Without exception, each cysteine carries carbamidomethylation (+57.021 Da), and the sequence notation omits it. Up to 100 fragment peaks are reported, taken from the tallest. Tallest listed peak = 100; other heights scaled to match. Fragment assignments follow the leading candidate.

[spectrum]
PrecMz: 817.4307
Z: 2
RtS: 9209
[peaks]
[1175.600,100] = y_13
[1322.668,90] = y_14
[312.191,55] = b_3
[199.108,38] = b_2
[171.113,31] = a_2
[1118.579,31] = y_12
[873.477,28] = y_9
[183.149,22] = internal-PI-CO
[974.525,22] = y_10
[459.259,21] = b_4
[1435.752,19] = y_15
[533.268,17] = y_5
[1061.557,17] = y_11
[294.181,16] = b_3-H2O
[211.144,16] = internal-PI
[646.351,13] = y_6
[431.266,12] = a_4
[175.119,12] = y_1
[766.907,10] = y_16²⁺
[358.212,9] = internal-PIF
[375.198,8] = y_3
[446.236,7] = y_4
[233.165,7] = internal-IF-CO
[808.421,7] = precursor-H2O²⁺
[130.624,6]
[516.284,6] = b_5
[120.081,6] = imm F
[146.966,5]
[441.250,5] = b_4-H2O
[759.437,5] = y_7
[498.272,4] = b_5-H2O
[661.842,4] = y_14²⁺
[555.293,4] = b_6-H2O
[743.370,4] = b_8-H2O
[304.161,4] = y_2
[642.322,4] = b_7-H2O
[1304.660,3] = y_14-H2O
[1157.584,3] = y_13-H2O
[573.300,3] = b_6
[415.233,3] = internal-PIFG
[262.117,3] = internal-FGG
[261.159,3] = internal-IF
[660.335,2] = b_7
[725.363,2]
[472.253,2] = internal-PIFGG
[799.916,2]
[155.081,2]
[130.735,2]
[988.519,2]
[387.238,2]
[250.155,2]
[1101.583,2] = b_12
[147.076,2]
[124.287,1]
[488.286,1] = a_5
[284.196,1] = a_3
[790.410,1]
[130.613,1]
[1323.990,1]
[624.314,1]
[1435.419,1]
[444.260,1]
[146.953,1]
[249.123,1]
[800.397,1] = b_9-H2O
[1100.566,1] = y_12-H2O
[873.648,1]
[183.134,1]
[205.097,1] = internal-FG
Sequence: TPIFGGSTGGLLSAAER 0.99
Mass error: -0.2 ppm | Explained intensity: 94% | Residues the ladder does not order: none

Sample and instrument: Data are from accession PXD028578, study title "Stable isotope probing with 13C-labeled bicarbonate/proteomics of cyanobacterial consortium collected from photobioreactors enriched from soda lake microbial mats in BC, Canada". The biological material was derived from Phormidium sp. OSCR. Sample conditions: material: cell pellet; treatment: 13C-bicarbonate (2% 13C); setting: stirred photobioreactor, 16:8 h light:dark. The digest was prepared with trypsin. The measurements used Q Exactive as the mass spectrometer and HCD for fragmentation.